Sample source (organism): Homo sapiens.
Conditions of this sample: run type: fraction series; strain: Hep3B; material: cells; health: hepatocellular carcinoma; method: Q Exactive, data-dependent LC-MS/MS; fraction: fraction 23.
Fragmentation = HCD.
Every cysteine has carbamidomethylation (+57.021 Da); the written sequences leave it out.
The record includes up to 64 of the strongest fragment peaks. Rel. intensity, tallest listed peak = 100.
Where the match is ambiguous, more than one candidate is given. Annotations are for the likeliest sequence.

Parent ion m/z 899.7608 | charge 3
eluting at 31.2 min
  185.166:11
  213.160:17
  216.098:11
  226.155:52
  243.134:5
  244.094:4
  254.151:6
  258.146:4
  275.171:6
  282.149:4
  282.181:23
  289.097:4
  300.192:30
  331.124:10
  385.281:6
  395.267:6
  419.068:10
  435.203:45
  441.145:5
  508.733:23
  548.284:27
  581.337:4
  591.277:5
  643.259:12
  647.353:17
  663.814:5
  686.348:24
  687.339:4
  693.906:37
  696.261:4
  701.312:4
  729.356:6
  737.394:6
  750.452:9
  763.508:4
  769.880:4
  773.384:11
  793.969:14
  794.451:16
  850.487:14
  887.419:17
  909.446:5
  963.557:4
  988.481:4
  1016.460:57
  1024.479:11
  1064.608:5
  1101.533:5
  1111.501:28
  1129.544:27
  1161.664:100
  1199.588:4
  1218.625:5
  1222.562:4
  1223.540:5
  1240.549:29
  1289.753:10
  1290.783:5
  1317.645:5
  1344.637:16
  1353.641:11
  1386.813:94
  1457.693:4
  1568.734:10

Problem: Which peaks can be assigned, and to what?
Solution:
275.171 y2
435.203 y3
548.284 y4
647.353 y5
909.446 y7
1024.479 y8
1111.501 y9
1240.549 y10
1353.641 y11
1568.734 y13
686.348 b6
773.384 b7
887.419 b8
1016.460 b9
508.733 b9(2+)
1129.544 b10
1344.637 b12
729.356 b13(2+)
258.146 y2-17
1223.540 y10-17
663.814 b12-18(2+)
331.124 internal SNE

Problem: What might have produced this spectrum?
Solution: RTEEGISNEISQLESDDFVICQK, 99%

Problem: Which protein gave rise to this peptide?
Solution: BLOC-2 complex member HPS3 (HPS3, Q969F9), residues 234 to 256.

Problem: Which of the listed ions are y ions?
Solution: y2, y3, y4, y5, y7, y8, y9, y10, y11 and y13.